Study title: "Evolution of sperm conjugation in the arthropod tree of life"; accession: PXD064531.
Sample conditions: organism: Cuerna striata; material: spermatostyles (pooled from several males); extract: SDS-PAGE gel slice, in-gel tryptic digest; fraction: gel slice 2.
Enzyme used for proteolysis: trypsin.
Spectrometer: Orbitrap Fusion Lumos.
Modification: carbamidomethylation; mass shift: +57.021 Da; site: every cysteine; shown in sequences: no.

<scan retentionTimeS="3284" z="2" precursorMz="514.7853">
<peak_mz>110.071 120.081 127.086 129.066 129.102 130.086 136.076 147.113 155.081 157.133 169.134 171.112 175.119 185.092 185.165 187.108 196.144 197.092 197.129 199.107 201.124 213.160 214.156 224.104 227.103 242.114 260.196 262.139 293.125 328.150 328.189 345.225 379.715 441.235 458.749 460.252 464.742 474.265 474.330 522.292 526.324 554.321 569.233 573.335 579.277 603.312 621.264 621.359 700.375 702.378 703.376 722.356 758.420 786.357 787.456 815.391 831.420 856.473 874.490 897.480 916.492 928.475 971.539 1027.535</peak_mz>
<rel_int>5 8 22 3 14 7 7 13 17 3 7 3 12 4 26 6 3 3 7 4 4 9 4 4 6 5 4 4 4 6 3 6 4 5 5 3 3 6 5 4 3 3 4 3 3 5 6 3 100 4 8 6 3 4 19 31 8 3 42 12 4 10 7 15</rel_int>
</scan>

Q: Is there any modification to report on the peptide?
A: Negative.

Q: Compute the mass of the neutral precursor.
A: By the relation M = (m/z − 1.00728) × 2, M is 1027.556 Da.

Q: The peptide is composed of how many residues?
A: It contains 10 residues.

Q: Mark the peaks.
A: 127.086 [a2]; 129.102 [y1-H2O]; 130.086 [y1-NH3]; 147.113 [y1]; 155.081 [b2]; 224.104 [b3-H2O]; 242.114 [b3]; 260.196 [y2]; 328.150 [PET internal]; 441.235 [PETL internal]; 474.330 [y4]; 554.321 [PETLL internal]; 787.456 [y7]; 856.473 [y8-H2O]; 874.490 [y8]; 971.539 [y9]

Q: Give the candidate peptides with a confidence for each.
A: GPSSPETLLK
Conf.: 99%

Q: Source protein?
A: Ubiquitin carboxyl-terminal hydrolase (g.32156, A0A1B6FL35, Cuerna arida), residues 190 to 199.